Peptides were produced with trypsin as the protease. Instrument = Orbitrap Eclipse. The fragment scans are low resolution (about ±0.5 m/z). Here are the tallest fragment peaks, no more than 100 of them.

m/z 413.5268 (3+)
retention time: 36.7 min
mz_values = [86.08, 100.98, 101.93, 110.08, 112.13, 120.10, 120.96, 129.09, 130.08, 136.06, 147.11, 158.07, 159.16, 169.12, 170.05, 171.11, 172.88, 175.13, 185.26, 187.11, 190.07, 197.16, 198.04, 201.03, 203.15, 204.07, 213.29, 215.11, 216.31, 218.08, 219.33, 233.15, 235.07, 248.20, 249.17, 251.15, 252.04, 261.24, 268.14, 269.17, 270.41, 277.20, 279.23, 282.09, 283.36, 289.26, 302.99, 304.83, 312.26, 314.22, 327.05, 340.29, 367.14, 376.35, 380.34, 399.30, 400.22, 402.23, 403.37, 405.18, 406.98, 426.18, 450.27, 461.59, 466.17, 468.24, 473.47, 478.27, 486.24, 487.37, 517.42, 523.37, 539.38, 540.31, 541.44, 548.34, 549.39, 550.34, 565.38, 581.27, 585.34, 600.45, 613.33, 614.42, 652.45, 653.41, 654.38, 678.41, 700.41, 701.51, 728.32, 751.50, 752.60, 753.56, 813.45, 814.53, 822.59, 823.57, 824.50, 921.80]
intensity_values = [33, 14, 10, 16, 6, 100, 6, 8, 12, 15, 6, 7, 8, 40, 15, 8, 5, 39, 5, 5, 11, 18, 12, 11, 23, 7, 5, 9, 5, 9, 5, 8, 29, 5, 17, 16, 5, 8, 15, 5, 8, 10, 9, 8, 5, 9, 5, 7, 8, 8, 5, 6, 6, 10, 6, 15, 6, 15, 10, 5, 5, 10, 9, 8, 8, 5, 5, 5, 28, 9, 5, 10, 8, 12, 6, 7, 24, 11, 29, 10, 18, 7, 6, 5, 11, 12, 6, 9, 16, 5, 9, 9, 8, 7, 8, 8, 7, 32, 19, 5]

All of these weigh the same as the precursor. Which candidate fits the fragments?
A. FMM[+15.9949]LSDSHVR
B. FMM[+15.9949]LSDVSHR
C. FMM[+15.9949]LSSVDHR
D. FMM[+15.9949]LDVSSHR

It's D: FMM[+15.9949]LDVSSHR.

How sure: 0.90
Close rivals: FM[+15.9949]MLDVSSHR, 0.05
Peaks accounted for (best match): 120.10 imm F, 175.13 y1, 86.08 imm L/I, 486.24 y4, 585.34 y5, 700.41 y6, 110.08 imm H, 251.15 a2, 399.30 y3, 426.18 b3, 279.23 b2, 487.37 y4 13C, 813.45 y7, 312.26 y2, 539.38 b4, 701.51 y6 13C, 468.24 y4-H2O